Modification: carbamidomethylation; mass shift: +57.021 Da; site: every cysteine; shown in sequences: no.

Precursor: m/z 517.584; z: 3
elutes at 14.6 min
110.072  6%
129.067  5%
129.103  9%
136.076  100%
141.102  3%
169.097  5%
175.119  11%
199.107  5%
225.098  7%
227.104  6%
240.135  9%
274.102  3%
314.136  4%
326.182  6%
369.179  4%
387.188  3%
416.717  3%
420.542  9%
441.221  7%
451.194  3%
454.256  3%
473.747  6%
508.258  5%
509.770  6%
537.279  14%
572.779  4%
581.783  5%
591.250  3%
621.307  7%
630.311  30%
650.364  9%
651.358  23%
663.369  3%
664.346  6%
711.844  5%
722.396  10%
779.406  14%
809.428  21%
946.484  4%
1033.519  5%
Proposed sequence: GAYPESHSAPIHER (0.99)
Mods: none | Molecular formula: C67H99N21O22 | Backbone bonds with an ion: 10 of 13 | Protein match: Hydroxylase (FRAAL4824, Q0RGC3) | Position in protein: 148-161 | Residues whose order the peaks leave open: G1-A2, P10-I11, H12-E13
Annotation: 136.08 Y immonium, 630.31 y11^2, 651.36 y5, 809.43 y7, 537.28 y4-NH3, 175.12 y1, 722.40 y6, 420.54 y11^3, 441.22 y3, 225.10 int. SH, 621.31 y11-H2O^2, 473.75 y8^2, 326.18 y5^2, 227.10 int. PE, 110.07 H immonium, 129.07 b2, 1033.52 y9, 711.84 y12^2, 169.10 int. AP, 581.78 y10^2, 199.11 int. PE-CO, 508.26 y9-H2O^2, 946.48 y8, 572.78 y10-H2O^2, 314.14 int. PES, 451.19 int. PESH, 141.10 int. AP-CO

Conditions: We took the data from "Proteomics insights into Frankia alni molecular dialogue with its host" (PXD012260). The sample originates from Frankia alni ACN14a. Sample conditions: strain: ACN14a. Protease used: trypsin. The experiment used Q Exactive as its mass spectrometer.